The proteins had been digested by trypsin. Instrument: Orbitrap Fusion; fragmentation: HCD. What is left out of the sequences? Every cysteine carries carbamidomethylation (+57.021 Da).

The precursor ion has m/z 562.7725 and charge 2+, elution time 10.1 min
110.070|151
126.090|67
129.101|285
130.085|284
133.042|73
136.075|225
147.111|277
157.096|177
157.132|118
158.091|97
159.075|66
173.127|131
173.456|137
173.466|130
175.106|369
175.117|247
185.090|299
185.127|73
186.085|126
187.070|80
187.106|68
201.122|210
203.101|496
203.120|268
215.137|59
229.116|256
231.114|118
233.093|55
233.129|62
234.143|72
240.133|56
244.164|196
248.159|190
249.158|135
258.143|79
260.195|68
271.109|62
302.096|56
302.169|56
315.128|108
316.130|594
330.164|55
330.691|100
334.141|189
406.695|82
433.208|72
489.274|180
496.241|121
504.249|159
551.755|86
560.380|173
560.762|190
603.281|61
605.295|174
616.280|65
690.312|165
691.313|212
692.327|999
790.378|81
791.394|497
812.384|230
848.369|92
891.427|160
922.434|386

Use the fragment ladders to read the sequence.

Precursor (2+) at m/z 562.7725: neutral mass 1123.530 Da.

y series read C-terminus first; origin at water plus a proton (19.018):
y1 175.117: +156.099 = R
y ion 504.249: +329.132 = a gap, not read here
y ion 605.295: +101.046 = T
y ion 692.327: +87.032 = S
y ion 791.394: +99.067 = V
y ion 922.434: +131.040 = M
The gap from the last y ion to the whole peptide (MH+) is 202.10, which corresponds to a mass that would fit T + T

The b series is read from the N-terminus and starts from a proton (1.007):
b2 203.101: +202.094 = a gap that could be A + M, or T + T
b3 334.141: +131.040 = M
b4 433.208: +99.067 = V

Partial sequence: (202.094 Da)MVST(329.132 Da)R.

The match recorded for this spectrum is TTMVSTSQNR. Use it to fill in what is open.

202.094 Da is TT, whose residues add up to 202.095.
329.132 Da is SQN, whose residues add up to 329.134.
Total: 1123.529 Da calculated, 1123.530 Da from the precursor.

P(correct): 99%
Peak identities:
m/z 175.117: y1
m/z 504.249: y4
m/z 605.295: y5
m/z 692.327: y6
m/z 791.394: y7
m/z 922.434: y8
m/z 203.101: b2
m/z 334.141: b3
m/z 433.208: b4
m/z 158.091: y1-NH3
m/z 185.090: b2-H2O
m/z 316.130: b3-H2O
m/z 603.281: b6-H2O
m/z 690.312: b7-H2O
m/z 175.106: a2
m/z 187.106: VS internal
m/z 203.120: MV-CO internal
m/z 231.114: MV internal
m/z 233.093: TM internal